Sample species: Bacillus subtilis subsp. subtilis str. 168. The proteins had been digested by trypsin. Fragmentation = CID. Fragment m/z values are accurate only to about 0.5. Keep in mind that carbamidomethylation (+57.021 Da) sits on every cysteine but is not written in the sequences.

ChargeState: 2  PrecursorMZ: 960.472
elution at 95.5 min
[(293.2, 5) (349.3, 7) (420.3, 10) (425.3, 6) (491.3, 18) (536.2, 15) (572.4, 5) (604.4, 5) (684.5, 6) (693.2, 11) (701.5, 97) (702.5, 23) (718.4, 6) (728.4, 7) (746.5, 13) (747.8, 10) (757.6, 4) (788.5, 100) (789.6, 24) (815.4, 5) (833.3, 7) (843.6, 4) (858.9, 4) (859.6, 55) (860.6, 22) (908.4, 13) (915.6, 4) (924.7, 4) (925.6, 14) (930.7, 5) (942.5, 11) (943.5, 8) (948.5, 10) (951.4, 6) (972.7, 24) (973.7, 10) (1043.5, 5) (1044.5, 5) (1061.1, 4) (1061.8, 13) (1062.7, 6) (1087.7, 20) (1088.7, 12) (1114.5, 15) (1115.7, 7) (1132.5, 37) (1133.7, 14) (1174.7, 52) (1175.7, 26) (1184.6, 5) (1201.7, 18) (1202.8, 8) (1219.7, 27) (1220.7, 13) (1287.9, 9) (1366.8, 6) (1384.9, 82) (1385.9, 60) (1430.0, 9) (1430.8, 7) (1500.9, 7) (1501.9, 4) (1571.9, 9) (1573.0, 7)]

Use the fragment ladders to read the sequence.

Precursor (2+) at m/z 960.472: neutral mass 1918.929 Da.

y ladder (C-terminus first), start = water + proton (19.018):
y? 349.3: +330.3 = an unassigned stretch
y? 420.3: +71.0 = A
y? 491.3: +71.0 = A
y? 604.4: +113.1 = L/I
y? 701.5: +97.1 = P
y? 788.5: +87.0 = S
y? 859.6: +71.1 = A
y? 972.7: +113.1 = L/I
y? 1087.7: +115.0 = D
y? 1174.7: +87.0 = S
y? 1287.9: +113.2 = L/I
y? 1384.9: +97.0 = P
MH+ exceeds the last y ion by 535.0, corresponding to an unassigned stretch

b ladder from the N-terminus, baseline proton = 1.007:
b2 293.2: +292.2 = a mass that would fit E + Y
b4 536.2: +243.0 = a mass that would fit D + K/Q, or E + N, or G + W, or R + S
b6 746.5: +210.3 = a mass that would fit L/I + P
b8 948.5: +202.0 = a mass that would fit A + M, or D + S, or T + T
b10 1132.5: +184.0 = a mass that would fit A + L/I, or P + S
b11 1219.7: +87.2 = S
b? 1500.9: +281.2 = an unassigned stretch
b? 1571.9: +71.0 = A
MH+ less water exceeds the last b ion by 330.0, corresponding to an unassigned stretch

Together the steps give [292.2 Da][243.0 Da]PLSDLASPLAA[330.3 Da], with each open stretch written as its mass. Each L may be isoleucine.

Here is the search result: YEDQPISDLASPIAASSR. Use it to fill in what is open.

292.2 = YE (calculated 292.106)
243.0 = DQ (calculated 243.086)
330.3 = SSR (calculated 330.165)
Calculated mass 1918.927 Da; observed 1918.929 Da.

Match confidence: 0.99
Peak identities: b2 = 293.2 | y3 = 349.3 | y4 = 420.3 | y5 = 491.3 | b4 = 536.2 | y6 = 604.4 | y14²⁺ = 693.2 | y7 = 701.5 | y7 iso1 = 702.5 | a6 = 718.4 | b6-H2O = 728.4 | b6 = 746.5 | y8 = 788.5 | y8 iso1 = 789.6 | b7-H2O = 815.4 | y9 = 859.6 | y9 iso1 = 860.6 | b8 = 948.5 | y10 = 972.7 | y10 iso1 = 973.7 | b9-H2O = 1043.5 | b9-NH3 = 1044.5 | y11 = 1087.7 | y11 iso1 = 1088.7 | b10-H2O = 1114.5 | b10 = 1132.5 | b10 iso1 = 1133.7 | y12 = 1174.7 | y12 iso1 = 1175.7 | b11-H2O = 1201.7 | b11-H2O iso1 = 1202.8 | b11 = 1219.7 | b11 iso1 = 1220.7 | y13 = 1287.9 | y14-H2O = 1366.8 | y14 = 1384.9 | y14 iso1 = 1385.9 | b14 = 1500.9 | b14 iso1 = 1501.9 | b15 = 1571.9 | b15 iso1 = 1573.0